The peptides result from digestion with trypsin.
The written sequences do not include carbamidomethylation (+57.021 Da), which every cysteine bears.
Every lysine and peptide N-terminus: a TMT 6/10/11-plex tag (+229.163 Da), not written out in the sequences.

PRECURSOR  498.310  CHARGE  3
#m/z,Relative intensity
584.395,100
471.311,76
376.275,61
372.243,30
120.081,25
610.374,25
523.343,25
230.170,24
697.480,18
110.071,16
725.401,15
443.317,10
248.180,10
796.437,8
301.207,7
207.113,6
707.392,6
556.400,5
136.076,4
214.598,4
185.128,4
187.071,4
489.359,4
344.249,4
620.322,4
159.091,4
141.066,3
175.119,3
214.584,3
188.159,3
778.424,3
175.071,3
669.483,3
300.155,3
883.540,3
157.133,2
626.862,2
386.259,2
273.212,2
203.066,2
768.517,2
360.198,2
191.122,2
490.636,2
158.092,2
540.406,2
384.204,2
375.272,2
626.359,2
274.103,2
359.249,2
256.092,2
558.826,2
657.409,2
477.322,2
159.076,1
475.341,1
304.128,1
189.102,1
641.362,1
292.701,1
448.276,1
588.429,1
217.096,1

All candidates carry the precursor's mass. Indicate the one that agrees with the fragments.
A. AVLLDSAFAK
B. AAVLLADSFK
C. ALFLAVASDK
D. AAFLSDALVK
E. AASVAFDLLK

AAVLLADSFK, choice B. Matching the b and y ions to the spectrum gives 2 for A, 12 for B, 2 for C, 5 for D and 4 for E.

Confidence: confident
Annotated peaks: 120.08 imm(F); 157.13 LA-CO internal; 159.08 AD-CO internal; 175.07 DS-CO internal; 185.13 LA internal; 187.07 AD internal; 203.07 DS internal; 230.17 tag ion; 256.09 ADS-H2O internal; 273.21 a1; 274.10 ADS internal; 300.16 LAD internal; 301.21 b1; 344.25 a2; 359.25 y1-NH3; 372.24 b2; 376.28 y1; 443.32 a3; 471.31 b3; 523.34 y2; 556.40 a4; 584.40 b4; 610.37 y3; 669.48 a5; 697.48 b5; 707.39 y4-H2O; 725.40 y4; 768.52 b6; 778.42 y5-H2O; 796.44 y5; 883.54 b7